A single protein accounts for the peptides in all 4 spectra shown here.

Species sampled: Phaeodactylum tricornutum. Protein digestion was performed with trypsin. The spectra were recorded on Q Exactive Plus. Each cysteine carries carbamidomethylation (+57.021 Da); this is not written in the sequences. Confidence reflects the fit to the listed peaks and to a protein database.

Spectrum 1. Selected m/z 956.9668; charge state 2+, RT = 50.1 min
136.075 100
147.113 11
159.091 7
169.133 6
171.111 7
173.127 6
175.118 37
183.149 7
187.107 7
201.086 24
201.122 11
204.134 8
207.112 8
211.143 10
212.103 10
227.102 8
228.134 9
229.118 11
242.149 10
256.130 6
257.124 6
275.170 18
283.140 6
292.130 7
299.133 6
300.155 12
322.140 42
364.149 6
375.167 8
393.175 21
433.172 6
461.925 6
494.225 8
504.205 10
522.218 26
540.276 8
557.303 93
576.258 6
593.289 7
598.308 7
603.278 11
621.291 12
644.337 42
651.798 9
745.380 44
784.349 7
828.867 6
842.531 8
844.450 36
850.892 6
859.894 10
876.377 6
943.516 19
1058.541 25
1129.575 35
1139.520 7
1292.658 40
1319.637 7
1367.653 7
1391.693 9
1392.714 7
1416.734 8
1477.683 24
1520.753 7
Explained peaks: 147.113 is y1 +K | 204.134 is y2 +G | 275.170 is y3 +A | 557.303 is y6 +PNA | 644.337 is y7 +S | 745.380 is y8 +T | 844.450 is y9 +V | 943.516 is y10 +V | 1058.541 is y11 +D | 1129.575 is y12 +A | 1292.658 is y13 +Y | 1520.753 is y15 +EV | 322.140 is b3 +TGY | 393.175 is b4 +A | 522.218 is b5 +E | 621.291 is b6 +V | 784.349 is b7 +Y | 187.107 is y2-NH3 | 540.276 is y6-NH3 | 375.167 is b4-H2O | 504.205 is b5-H2O | 603.278 is b6-H2O | 494.225 is a5 | 593.289 is a6 | 173.127 is int(VT-CO) | 201.086 is int(AE) | 201.122 is int(VT) | 212.103 is int(PN) | 229.118 is int(EV) | 257.124 is int(NAA) | 283.140 is int(PNA) | 292.130 is int(GYA) | 299.133 is int(SPN) | 300.155 is int(AEV) | 364.149 is int(YAE) | 136.075 is imm(Y)
Putative peptide: TGYAEVYADVVTSPNAAGK 0.99

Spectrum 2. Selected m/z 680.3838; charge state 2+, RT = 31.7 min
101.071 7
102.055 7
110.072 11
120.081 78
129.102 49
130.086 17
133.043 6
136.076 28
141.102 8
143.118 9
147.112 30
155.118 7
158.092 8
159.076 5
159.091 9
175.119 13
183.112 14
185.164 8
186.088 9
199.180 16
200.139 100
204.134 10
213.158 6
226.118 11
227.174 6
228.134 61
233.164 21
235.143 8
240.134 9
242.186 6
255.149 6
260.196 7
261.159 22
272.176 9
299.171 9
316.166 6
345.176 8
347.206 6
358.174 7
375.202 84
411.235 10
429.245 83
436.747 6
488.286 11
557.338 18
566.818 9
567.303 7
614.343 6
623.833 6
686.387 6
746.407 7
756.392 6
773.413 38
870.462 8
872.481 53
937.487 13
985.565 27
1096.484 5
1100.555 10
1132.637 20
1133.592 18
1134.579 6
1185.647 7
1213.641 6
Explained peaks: 147.112 is y1 +K | 204.134 is y2 +G | 429.245 is y4 +PQ | 557.338 is y5 +K | 686.387 is y6 +E | 773.413 is y7 +S | 872.481 is y8 +V | 436.747 is y8^2 | 985.565 is y9 +I | 1132.637 is y10 +F | 566.818 is y10^2 | 228.134 is b2 +NL | 375.202 is b3 +F | 488.286 is b4 +I | 129.102 is y1-H2O | 130.086 is y1-NH3 | 411.235 is y4-H2O | 756.392 is y7-NH3 | 358.174 is b3-NH3 | 200.139 is a2 | 347.206 is a3 | 158.092 is int(QG-CO) | 185.164 is int(IV-CO) | 186.088 is int(QG) | 213.158 is int(IV) | 226.118 is int(PQ) | 233.164 is int(LF-CO) | 261.159 is int(LF) | 345.176 is int(SEK) | 101.071 is imm(Q) | 102.055 is imm(E) | 120.081 is imm(F)
Putative peptide: NLFIVSEKPQGK 0.99

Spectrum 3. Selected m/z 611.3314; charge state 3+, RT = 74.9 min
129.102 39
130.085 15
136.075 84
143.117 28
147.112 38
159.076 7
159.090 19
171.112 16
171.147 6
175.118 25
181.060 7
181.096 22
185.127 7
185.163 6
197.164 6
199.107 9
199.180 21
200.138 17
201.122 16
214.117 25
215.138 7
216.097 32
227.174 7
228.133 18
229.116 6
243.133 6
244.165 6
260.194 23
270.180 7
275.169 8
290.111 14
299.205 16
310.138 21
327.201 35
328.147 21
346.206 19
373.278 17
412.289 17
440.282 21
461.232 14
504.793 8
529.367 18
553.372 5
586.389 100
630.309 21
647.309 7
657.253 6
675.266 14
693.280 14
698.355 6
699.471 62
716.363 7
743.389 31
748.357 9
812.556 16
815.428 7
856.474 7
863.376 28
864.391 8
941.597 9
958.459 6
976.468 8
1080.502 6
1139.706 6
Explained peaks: 147.112 is y1 +K | 260.194 is y2 +L | 373.278 is y3 +L | 529.367 is y5 +GV | 586.389 is y6 +G | 699.471 is y7 +L | 812.556 is y8 +I | 941.597 is y9 +E | 1139.706 is y11 +PT | 216.097 is b2 +SQ | 693.280 is b7 | 129.102 is y1-H2O | 130.085 is y1-NH3 | 675.266 is b7-H2O | 214.117 is int(GGV) | 228.133 is int(LGG) | 270.180 is int(GVL) | 310.138 is int(PTE-H2O) | 327.201 is int(LGGV) | 328.147 is int(PTE)
Putative peptide: SQDGFGTPTEILGGVLLK 0.99

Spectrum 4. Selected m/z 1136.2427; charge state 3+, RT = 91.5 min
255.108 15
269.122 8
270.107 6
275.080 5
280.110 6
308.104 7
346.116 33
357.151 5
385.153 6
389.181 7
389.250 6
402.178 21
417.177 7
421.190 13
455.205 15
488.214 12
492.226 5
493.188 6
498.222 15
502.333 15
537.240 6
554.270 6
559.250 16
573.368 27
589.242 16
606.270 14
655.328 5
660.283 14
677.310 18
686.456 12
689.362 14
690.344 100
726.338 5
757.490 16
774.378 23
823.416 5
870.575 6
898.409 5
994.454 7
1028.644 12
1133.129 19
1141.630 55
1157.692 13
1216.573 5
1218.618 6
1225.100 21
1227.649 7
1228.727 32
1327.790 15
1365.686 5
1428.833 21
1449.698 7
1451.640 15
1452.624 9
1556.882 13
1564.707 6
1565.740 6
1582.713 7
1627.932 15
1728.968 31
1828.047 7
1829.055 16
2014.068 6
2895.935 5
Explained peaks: 389.250 is y3 +NKK | 502.333 is y4 +L | 573.368 is y5 +A | 686.456 is y6 +L | 757.490 is y7 +A | 870.575 is y8 +L | 1028.644 is y10 +SA | 1157.692 is y11 +E | 1228.727 is y12 +A | 1327.790 is y13 +V | 1428.833 is y14 +T | 1556.882 is y15 +Q | 1627.932 is y16 +A | 1728.968 is y17 +T | 1828.047 is y18 +V | 1141.630 is y22^2 | 1227.649 is y24^2 +GD | 1365.686 is y26^2 +FE | 346.116 is b3 +ANC | 493.188 is b4 +F | 606.270 is b5 +L | 677.310 is b6 +A | 1133.129 is y22-NH3^2 | 589.242 is b5-NH3 | 660.283 is b6-NH3 | 269.122 is int(PGN) | 270.107 is int(GDP) | 275.080 is int(NC) | 280.110 is int(CF-CO) | 308.104 is int(CF) | 421.190 is int(CFL) | 455.205 is int(PGNW) | 492.226 is int(CFLA) | 554.270 is int(PGNWV)
Putative peptide: ANCFLAFEGDPGNWVTAQTVAESALALALNKK 0.99

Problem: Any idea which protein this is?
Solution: Saccharopine dehydrogenase NADP binding domain-containing protein (PHATRDRAFT_41409, B7GE54).